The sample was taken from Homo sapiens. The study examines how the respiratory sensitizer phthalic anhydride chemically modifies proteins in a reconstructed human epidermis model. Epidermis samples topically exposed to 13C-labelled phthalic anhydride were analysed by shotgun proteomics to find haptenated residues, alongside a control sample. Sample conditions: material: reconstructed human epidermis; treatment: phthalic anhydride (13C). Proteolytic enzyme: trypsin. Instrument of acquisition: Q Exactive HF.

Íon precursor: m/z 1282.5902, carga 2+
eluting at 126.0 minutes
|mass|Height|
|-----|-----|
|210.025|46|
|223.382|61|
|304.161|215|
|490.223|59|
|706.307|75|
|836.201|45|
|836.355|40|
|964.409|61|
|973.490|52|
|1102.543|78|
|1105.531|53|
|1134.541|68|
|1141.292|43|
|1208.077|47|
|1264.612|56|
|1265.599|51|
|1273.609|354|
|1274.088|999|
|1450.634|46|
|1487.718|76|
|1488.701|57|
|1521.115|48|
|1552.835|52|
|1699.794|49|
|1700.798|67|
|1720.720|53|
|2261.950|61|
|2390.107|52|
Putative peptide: QYREEEELQQEEEQLLGEER, fairly confident
Mods: none; Theoretical neutral mass: 2563.1674 Da; Matched intensity: 70%; Bonds covered: 9 of 19; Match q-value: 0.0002; Protein: Trichohyalin (TCHH, Q07283); Location: 1049-1068; Taxon: Homo sapiens; Residues whose order the peaks leave open: Q1-E5, Q9-E11, Q14-L16, G17-E18
Identified fragments:
* 304.161 = y2 +ER
* 490.223 = y4 +GE
* 973.490 = y8
* 1102.543 = y9 +E
* 1487.718 = y12 +QQE
* 706.307 = b5
* 964.409 = b7 +EE
* 1720.720 = b13
* 2390.107 = b19
* 1273.609 = precursor-H2O^2+
* 1274.088 = precursor-NH3^2+